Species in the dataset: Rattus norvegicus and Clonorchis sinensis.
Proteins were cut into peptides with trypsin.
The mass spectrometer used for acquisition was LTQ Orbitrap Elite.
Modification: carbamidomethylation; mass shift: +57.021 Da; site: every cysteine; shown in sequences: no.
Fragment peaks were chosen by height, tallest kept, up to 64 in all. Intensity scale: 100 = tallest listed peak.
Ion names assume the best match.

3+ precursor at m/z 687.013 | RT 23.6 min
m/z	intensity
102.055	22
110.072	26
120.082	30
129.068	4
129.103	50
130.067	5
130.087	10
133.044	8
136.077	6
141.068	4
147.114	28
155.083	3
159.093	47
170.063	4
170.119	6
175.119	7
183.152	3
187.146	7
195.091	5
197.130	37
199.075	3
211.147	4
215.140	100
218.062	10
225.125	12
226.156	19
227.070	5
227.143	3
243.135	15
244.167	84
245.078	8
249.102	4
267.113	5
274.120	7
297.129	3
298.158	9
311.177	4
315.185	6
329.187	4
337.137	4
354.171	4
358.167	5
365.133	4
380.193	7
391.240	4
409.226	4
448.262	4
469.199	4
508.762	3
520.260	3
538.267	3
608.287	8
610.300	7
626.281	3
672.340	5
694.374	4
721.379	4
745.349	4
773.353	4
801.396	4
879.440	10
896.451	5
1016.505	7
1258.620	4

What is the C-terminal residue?
Lysine, i.e. K.

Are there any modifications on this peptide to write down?
No modification to report.

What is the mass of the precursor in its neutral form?
Mass (neutral) 2058.017 Da, computed as (m/z − 1.00728) × 3.

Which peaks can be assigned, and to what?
{"a1": 102.055, "imm(H)": 110.072, "imm(F)": 120.082, "y1-18": 129.103, "y1-17": 130.087, "imm(C(cam))": 133.044, "y1": 147.114, "imm(W)": 159.093, "int(HG)": 195.091, "a2": 215.140, "int(CG)": 218.062, "b2-18": 225.125, "y2-18": 226.156, "y2-17": 227.143, "b2": 243.135, "y2": 244.167, "int(ED)": 245.078, "int(WK)": 315.185, "b3-18": 354.171, "int(CGF)": 365.133, "int(LEH)": 380.193, "y3": 391.240, "y4": 448.262, "b4-18": 469.199, "y9(2+)": 508.762, "y5": 608.287, "b10-18(2+)": 610.300, "y6": 721.379, "b6": 801.396, "y8": 879.440, "b7-18": 896.451, "y9": 1016.505, "y11": 1258.620}

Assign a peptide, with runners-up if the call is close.
ELEDWKLEHGTICGFPK
Reliability: secure
Runners-up: n/a

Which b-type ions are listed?
b2 and b6.

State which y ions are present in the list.
y1, y2, y3, y4, y5, y6, y8, y9 and y11.

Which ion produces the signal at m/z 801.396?
Assignment for m/z 801.396: b6, i.e. the first 6 residues (ELEDWK), charge 1+.